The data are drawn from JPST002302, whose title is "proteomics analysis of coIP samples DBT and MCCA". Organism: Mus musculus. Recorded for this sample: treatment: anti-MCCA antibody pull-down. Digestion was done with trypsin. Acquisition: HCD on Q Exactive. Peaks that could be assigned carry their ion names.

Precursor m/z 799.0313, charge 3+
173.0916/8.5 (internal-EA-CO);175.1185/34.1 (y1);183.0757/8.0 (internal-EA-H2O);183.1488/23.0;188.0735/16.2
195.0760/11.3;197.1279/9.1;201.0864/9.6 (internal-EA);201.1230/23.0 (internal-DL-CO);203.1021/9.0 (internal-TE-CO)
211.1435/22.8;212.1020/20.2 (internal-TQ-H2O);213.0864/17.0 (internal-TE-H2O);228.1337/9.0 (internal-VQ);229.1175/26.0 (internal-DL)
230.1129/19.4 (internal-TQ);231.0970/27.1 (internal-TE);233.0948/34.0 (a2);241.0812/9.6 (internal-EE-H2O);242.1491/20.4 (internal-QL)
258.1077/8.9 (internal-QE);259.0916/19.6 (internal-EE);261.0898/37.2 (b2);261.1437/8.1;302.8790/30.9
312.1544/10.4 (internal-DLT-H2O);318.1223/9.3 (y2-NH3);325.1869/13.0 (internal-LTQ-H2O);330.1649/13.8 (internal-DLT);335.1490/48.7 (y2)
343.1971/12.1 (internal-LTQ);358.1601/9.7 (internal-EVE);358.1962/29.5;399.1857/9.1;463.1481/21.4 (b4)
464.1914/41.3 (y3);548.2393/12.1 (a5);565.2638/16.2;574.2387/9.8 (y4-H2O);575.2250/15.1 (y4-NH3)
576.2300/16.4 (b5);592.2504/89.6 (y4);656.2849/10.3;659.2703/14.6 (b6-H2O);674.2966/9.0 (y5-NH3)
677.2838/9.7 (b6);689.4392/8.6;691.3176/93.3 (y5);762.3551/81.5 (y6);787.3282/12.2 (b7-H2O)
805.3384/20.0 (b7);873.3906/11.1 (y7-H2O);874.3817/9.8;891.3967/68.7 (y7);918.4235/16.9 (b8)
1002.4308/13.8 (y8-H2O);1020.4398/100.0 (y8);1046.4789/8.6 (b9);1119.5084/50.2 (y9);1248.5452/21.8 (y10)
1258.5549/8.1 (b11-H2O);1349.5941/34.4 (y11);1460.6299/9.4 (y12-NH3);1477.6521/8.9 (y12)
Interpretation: MESDLTQLQTEVEEAVQEC[Carbamidomethyl]R, 0.99
Modified residues: carbamidomethylation on C19
Explained intensity: 86%
Taxon: Mus musculus
Neutral mass: 2394.072 Da
Order not shown by the fragments: M1-E2, S3-D4